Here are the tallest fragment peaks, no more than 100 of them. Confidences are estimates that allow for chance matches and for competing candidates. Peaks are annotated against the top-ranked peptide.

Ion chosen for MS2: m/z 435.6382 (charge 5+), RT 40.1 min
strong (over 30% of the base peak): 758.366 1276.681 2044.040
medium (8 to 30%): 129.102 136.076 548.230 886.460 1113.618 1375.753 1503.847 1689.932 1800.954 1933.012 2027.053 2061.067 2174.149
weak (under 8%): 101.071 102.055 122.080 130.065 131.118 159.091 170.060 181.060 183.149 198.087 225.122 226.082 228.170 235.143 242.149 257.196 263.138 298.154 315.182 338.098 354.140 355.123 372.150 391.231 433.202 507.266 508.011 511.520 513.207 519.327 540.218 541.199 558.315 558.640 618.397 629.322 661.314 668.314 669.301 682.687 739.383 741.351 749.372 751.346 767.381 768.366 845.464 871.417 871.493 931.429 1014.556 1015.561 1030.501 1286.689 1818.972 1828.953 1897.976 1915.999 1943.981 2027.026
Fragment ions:
2044.040,y16-NH3
758.366,y6
1276.681,y10
1375.753,y11
1800.954,y14-H2O
1503.847,y12
886.460,y7
1113.618,y9
1689.932,y13
548.230,y4
1933.012,y15
2061.067,y16
2174.149,prec
136.076,Y immonium
159.091,W immonium
661.314,y5
1915.999,y15-NH3
1818.972,y14
257.196,int. KK
1014.556,y8
433.202,y3
235.143,int. VY-CO
228.170,int. KV
845.464,y13²⁺
102.055,E immonium
263.138,int. VY
519.327,int. YVKK
242.149,b2
354.140,int. QNE-H2O
315.182,int. WK
101.071,Q immonium
372.150,int. QNE
391.231,int. KVY
225.122,b2-NH3
Leading candidate: IQNEWKVYVKKPLDREE
ID confidence: near certain
Alternative assignments: none
Modifications: none
Monoisotopic mass: 2173.1532 Da
Intensity explained: 76%
Source protein: FAT atypical cadherin 1 (FAT1, A0A3Q1M5W5)
Residues: 2972-2988
Precursor neutral mass: 2173.155 Da
Residues the ladder does not order: R15-E17

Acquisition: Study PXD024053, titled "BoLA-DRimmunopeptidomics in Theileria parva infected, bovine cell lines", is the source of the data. Material from Bos taurus was analysed. Take into account that no protease digestion was applied to these peptides.